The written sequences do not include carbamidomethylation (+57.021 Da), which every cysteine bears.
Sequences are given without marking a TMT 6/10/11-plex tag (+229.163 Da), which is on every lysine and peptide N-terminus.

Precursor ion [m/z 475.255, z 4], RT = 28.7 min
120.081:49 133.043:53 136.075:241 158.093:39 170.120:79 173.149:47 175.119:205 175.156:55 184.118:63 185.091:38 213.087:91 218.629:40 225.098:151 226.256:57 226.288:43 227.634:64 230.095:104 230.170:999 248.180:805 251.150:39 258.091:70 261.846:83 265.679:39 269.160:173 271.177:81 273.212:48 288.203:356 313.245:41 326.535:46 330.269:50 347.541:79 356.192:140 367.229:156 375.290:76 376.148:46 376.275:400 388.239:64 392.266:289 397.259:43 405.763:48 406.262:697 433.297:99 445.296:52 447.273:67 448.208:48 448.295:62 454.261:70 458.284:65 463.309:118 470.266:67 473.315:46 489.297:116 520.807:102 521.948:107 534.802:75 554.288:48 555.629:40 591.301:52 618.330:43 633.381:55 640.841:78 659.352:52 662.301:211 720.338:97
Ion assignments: 269.16 is y2 +HL; 356.19 is y3 +S; 618.33 is y5 +YV; 367.23 is b1 +H; 184.12 is b1²⁺; 454.26 is b2 +S; 227.63 is b2²⁺; 406.26 is b3²⁺ +K; 271.18 is b3³⁺; 534.80 is b5²⁺ +PC; 640.84 is b7²⁺ +PD; 251.15 is y2-H2O; 218.63 is b2-H2O²⁺; 397.26 is b3-H2O²⁺; 376.15 is internal PDY; 133.04 is imm C(cam); 136.08 is imm Y; 230.17 is tag ion
Candidates, best first: {"HSKPCPDYVSHL": 0.99}
Monoisotopic mass: 1896.9922 Da | Backbone bonds with an ion: 7 of 11 | Precursor neutral mass: 1896.991 Da | Order not shown by the fragments: P4-C5, P6-D7, Y8-V9, H11-L12

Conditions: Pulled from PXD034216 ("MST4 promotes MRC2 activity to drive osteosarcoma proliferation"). Taxon: Homo sapiens. Sample conditions: strain: SaOS-2; material: osteosarcoma cells; tmt mix: MST4 overexpression and empty vector control, three replicates each. The peptides result from digestion with trypsin. Setup: Orbitrap Fusion, HCD.